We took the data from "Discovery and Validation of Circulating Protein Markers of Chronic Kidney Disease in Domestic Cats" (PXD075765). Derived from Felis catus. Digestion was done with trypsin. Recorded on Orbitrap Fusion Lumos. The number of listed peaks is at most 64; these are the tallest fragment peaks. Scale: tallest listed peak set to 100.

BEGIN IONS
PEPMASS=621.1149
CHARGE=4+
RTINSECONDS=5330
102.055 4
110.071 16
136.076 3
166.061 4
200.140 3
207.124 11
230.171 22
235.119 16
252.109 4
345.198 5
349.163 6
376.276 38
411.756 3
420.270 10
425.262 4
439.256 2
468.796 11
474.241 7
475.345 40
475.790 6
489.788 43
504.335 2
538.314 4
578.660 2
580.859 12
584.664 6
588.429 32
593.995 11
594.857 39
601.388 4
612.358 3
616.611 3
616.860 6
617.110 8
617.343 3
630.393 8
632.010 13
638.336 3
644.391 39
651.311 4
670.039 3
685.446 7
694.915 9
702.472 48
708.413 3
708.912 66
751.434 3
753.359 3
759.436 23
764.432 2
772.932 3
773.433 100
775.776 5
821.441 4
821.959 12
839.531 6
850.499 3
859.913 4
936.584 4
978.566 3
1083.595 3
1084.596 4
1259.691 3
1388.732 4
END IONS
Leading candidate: [TMT6plex]-DEFK[TMT6plex]PLVEEPHNLVK[TMT6plex]
Assignment confidence: near certain, 99%
Mods: a TMT 6/10/11-plex tag on the N-terminus, a TMT 6/10/11-plex tag on K4 and a TMT 6/10/11-plex tag on K15
Chemical formula: C106[13C]12H188N23[15N]3O31
Theoretical neutral mass: 2480.4247 Da
Backbone bonds with an ion: 13 of 14
Organism: Felis catus
Measured neutral mass: 2480.430 Da
Cleavage: one end was not made by the enzyme
Residues whose order the peaks leave open: F3-K4
Annotation: 773.433 b9^2, 708.912 b8^2, 702.472 y4, 489.788 b4^2, 475.345 y2, 644.391 b7^2, 594.857 b6^2, 376.276 y1, 588.429 y3, 230.171 cleaved tag, 110.071 immonium H, 235.119 int. PH, 632.010 b12^3, 821.959 b10^2, 207.124 int. PH-CO, 468.796 y6^2, 593.995 b11^3, 420.270 y5^2, 694.915 y10-H2O^2, 617.110 parent-NH3^4 M+1, 685.446 y4-NH3, 474.241 b2, 839.531 y5, 616.860 parent-NH3^4, 349.163 int. PHN, 345.198 b1, 102.055 immonium E, 538.314 b5^2, 252.109 int. HN, 936.584 y6, 978.566 b4, 411.756 y5-NH3^2, 616.611 parent-H2O^4, 439.256 int. PLVE, 764.432 b9-H2O^2